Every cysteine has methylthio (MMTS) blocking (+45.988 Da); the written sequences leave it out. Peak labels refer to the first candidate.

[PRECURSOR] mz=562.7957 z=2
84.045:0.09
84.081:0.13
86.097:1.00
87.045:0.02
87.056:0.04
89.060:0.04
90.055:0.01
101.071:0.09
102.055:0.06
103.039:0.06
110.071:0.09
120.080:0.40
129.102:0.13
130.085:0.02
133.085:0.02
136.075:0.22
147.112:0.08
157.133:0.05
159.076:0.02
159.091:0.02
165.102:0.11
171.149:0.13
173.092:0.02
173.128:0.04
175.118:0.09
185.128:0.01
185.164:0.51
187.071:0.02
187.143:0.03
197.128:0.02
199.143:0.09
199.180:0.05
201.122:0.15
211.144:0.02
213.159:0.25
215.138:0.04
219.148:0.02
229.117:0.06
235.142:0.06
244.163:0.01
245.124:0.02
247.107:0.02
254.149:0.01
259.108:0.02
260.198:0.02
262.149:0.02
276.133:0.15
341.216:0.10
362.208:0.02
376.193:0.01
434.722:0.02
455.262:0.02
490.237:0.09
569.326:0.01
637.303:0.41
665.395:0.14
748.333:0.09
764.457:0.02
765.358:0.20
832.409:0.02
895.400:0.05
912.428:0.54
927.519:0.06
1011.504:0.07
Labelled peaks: y1 at 175.118, y2 at 262.149, y3 at 376.193, y4 at 490.237, y5 at 637.303, y6 at 765.358, y7 at 912.428, y8 at 1011.504, b2 at 213.159, y2-17 at 245.124, y6-17 at 748.333, y7-17 at 895.400, a2 at 185.164, internal-FQ at 276.133, imm Q-17 at 84.045, imm L/I at 86.097, imm N at 87.056, imm Q at 101.071, imm F at 120.080
Likeliest peptide: IVFQFNNSR
Match confidence: 99%
Modifications: none
Elemental formula: C51H77N15O14
Precursor error: -0.5 ppm
Explained intensity: 64%
From protein: Nucleoporin NIC96 (NIC96, P34077)

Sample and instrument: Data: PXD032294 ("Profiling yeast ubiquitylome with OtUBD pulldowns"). Sample: Saccharomyces cerevisiae. Sample conditions: material: whole cell lysate, affinity pulldown eluate; medium: YPD; time: mid-exponential phase. Proteins were cut into peptides with trypsin. For these measurements the instrument was Q Exactive.